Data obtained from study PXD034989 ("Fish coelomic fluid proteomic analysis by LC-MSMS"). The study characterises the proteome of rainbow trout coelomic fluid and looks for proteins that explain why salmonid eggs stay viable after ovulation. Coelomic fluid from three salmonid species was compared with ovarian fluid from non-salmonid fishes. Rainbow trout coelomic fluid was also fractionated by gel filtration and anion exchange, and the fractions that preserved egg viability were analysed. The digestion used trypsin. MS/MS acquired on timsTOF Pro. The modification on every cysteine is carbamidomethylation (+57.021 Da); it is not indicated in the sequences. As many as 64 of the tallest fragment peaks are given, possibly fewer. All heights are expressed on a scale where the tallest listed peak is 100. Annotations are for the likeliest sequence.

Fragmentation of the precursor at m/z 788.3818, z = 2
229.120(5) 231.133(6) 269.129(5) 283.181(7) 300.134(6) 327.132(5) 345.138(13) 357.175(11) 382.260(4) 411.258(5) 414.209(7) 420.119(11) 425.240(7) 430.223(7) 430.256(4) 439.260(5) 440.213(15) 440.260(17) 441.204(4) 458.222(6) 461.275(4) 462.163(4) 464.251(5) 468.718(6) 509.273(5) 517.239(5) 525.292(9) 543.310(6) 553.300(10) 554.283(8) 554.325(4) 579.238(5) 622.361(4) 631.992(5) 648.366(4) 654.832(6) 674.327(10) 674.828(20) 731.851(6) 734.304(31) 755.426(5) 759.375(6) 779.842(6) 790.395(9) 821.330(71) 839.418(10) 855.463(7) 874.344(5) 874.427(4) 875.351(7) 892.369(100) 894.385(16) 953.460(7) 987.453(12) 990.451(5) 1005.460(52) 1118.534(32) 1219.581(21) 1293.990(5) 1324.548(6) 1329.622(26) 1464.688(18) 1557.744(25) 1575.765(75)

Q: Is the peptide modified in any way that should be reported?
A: No.

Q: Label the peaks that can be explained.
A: 229.120 b(2) | 345.138 DQT internal | 357.175 b(3) | 440.213 b(4)-H2O | 441.204 b(4)-NH3 | 458.222 b(4) | 553.300 b(5)-H2O | 554.283 b(5)-NH3 | 674.327 y(11)^2+ | 731.851 y(12)^2+ | 734.304 y(5) | 755.426 b(7) | 821.330 y(6) | 875.351 y(7)-NH3 | 892.369 y(7) | 987.453 y(8)-H2O | 1005.460 y(8) | 1118.534 y(9) | 1219.581 y(10) | 1329.622 y(11)-H2O

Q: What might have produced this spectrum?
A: LDQTLLASFCDHR (firm)

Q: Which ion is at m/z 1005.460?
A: The peak at m/z 1005.460 comes from y(8), that is, the last 8 residues (LASFCDHR), charge 1+.